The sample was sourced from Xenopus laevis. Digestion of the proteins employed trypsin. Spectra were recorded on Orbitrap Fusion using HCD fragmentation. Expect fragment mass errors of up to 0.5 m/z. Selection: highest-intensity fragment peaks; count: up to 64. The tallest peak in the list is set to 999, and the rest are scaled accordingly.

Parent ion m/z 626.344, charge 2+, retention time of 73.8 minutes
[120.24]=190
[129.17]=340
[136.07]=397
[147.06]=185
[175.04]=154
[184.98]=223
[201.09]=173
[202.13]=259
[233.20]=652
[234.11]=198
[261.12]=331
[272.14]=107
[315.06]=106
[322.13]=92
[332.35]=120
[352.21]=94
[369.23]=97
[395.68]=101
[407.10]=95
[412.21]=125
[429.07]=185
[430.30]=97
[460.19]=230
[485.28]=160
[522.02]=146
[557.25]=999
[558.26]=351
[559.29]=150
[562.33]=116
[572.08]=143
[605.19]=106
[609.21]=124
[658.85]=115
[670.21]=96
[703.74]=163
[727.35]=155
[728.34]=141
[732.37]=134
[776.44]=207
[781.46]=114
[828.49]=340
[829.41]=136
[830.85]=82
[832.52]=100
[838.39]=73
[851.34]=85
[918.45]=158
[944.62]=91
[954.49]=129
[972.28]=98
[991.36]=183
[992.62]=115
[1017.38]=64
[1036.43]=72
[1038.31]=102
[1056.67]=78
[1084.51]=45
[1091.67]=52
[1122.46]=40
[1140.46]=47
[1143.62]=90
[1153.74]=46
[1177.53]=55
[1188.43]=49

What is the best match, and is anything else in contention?
* FLYTGIPPCLK: confident, 99%

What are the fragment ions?
147.06 y1, 460.19 y4, 557.25 y5, 670.21 y6, 727.35 y7, 828.49 y8, 991.36 y9, 261.12 b2, 129.17 y1-H2O, 233.20 a2, 136.07 Imm-Y, 558.26 y5 isotope, 829.41 y8 isotope

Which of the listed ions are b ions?
b2.

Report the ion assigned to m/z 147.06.
m/z 147.06 is y1: the last residue (K), charge 1+.

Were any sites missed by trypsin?
No, none.

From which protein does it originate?
Glyoxylate reductase/hydroxypyruvate reductase (LOC398508, Q6NTT1), residues 195 to 205; the same sequence is also encoded elsewhere (other genes: 2).